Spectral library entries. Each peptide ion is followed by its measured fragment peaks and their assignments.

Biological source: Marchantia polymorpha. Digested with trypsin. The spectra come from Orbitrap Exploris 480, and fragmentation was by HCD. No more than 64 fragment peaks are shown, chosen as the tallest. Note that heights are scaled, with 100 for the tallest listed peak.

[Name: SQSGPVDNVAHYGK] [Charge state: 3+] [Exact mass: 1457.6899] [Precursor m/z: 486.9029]
n  mz  INTENSITY %  ion
1  127.086  7
2  129.102  17  y1-H2O
3  130.086  9  y1-NH3
4  131.081  37
5  145.060  7
6  147.076  4
7  147.113  26  y1
8  155.081  10
9  157.061  5
10  159.076  79
11  164.034  6
12  169.097  7
13  169.133  20
14  173.128  6
15  175.071  5
16  181.061  13
17  187.071  4
18  197.128  5
19  199.071  8  b2-NH3
20  201.123  5
21  204.134  12  y2
22  209.103  6
23  216.098  24  b2
24  218.114  4
25  218.150  8
26  228.097  9
27  242.113  7
28  246.108  12
29  270.144  12
30  288.154  4
31  297.119  8
32  297.192  5
33  301.129  5
34  315.129  12
35  315.202  100
36  367.198  15  y3
37  372.223  4
38  390.734  5
39  398.239  6
40  399.739  8
41  400.218  5
42  410.203  7
43  416.250  52
44  418.227  5
45  428.214  10
46  428.251  11
47  446.224  6
48  478.773  8
49  504.255  13  y4
50  511.323  7
51  529.334  45
52  537.240  5
53  550.279  10  y10^2
54  575.293  18  y5
55  642.417  32
56  674.360  5  y6
57  729.450  42
58  788.404  9  y7
59  798.474  4
60  816.482  46
61  855.490  5
62  873.503  34
63  903.430  24  y8
64  1002.498  10  y9
$$$$
Est. probability: 0.99

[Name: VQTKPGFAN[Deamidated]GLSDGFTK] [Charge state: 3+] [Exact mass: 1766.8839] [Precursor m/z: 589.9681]
n  mz  INTENSITY %  ion
1  120.080  100  imm(F)
2  129.054  9
3  129.102  92  y1-H2O
4  130.050  13
5  130.065  8
6  130.086  10  y1-NH3
7  131.070  28
8  136.076  21
9  147.076  15
10  147.113  21  y1
11  149.081  22
12  155.081  17  internal PG
13  155.117  8
14  165.055  9
15  171.076  9
16  173.128  12
17  175.118  17
18  183.112  18
19  185.165  15
20  200.139  14  a2
21  211.107  22  b2-NH3
22  212.139  7
23  213.159  6
24  217.136  7
25  219.149  54
26  228.134  37  b2
27  230.149  19  y2-H2O
28  234.107  6
29  247.144  17
30  248.160  25  y2
31  293.113  6
32  302.150  12  internal PGF
33  345.191  6
34  373.188  8  internal PGFA
35  452.248  20  y4
36  488.212  13  internal PGFAN[Deamidated]
37  516.150  9
38  542.324  8
39  549.698  7
40  551.912  7
41  567.277  11  y5
42  581.258  8
43  628.732  10
44  647.307  8  y13-H2O^2
45  654.308  38  y6
46  656.313  31  y13^2
47  720.358  13  y14^2
48  738.260  6
49  742.409  18
50  743.411  34
51  767.390  11  y7
52  824.414  47  y8
53  826.397  16  y16-NH3^2
54  860.378  8
55  895.472  10
56  921.427  7  y9-H2O
57  930.492  15
58  931.489  57
59  939.438  51  y9
60  967.398  13
61  1010.477  20  y10
62  1214.567  18  y12
63  1293.616  8  y13-H2O
64  1311.622  40  y13
$$$$
Est. probability: 0.99

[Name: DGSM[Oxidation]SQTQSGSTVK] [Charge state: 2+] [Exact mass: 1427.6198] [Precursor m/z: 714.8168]
n  mz  INTENSITY %  ion
1  130.086  18  y1-NH3
2  139.713  13
3  147.113  21  y1
4  153.066  18
5  173.056  24  b2
6  236.247  14
7  242.077  39  b3-H2O
8  260.087  23  b3
9  260.698  14
10  278.429  14
11  287.587  14
12  362.433  14
13  491.827  13
14  578.312  34  y6
15  648.609  16
16  666.311  100
17  706.376  17  y7
18  807.420  60  y8
19  935.477  45  y9
20  1022.511  57  y10
21  1352.919  16
$$$$
Est. probability: 0.99

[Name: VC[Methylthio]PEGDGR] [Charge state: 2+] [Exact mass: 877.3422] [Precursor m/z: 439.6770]
n  mz  INTENSITY %  ion
1  120.575  5
2  122.009  8
3  129.102  18
4  133.792  6
5  173.074  22
6  175.119  8  y1
7  176.054  6
8  193.346  6
9  198.114  5
10  199.108  34  internal PE-CO
11  221.078  69  a2
12  227.103  15  internal PE
13  232.140  67  y2
14  233.423  6
15  234.105  6
16  238.639  6
17  242.963  6
18  301.659  6
19  306.639  6  y6-H2O^2
20  315.645  100  y6^2
21  387.163  6  y4-NH3
22  404.188  58  y4
23  448.121  6
24  515.222  12  y5-H2O
25  533.231  83  y5
26  630.283  100  y6
27  715.657  7
28  738.621  6
29  779.282  12  y7
$$$$
Est. probability: 0.99